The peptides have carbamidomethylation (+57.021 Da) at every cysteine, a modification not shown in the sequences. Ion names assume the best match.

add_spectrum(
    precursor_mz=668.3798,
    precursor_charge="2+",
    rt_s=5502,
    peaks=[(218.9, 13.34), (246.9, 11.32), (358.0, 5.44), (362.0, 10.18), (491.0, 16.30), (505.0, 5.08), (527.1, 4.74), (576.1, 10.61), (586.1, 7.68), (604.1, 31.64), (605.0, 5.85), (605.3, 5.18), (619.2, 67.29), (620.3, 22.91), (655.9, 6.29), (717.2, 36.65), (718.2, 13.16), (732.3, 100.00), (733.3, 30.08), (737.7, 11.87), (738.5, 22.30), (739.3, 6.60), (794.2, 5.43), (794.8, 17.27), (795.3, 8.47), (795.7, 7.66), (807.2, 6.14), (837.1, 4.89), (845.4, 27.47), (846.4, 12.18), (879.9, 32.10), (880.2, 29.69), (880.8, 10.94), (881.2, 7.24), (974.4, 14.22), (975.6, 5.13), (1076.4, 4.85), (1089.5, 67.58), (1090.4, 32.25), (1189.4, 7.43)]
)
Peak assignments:
* 619.2 = y5
* 732.3 = y6 +I
* 845.4 = y7 +I
* 974.4 = y8 +E
* 1089.5 = y9 +D
* 246.9 = b2 +FV
* 362.0 = b3 +D
* 491.0 = b4 +E
* 604.1 = b5 +I
* 717.2 = b6 +I
* 1076.4 = b9 +PYV
* 1189.4 = b10 +I
* 586.1 = b5-H2O
* 218.9 = a2
* 576.1 = a5
* 605.0 = b5 isotope
* 620.3 = y5 isotope
* 718.2 = b6 isotope
* 733.3 = y6 isotope
* 846.4 = y7 isotope
* 975.6 = y8 isotope
* 1090.4 = y9 isotope
Top hit: FVDEIIPYVIK
ID confidence: very high, 99%
Runners-up: none close
Modifications: none
Formula: C66H102N12O17
Monoisotopic mass: 1334.7486 Da
Precursor mass error: -2.7 ppm
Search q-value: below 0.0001
Precursor neutral mass: 1334.745 Da
Stretches of unproven order: F1-V2, P7-V9

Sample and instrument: Sample from Rhizobium cf. leguminosarum. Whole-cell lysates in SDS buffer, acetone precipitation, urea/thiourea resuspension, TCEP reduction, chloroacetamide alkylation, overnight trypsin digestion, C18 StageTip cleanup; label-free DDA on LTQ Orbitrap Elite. Conditions of this sample: material: whole cell lysate; treatment: sulfoquinovose. The peptides result from digestion with trypsin. MS2 spectra: CID, acquired on LTQ Orbitrap Elite. Expect fragment mass errors of up to 0.5 m/z.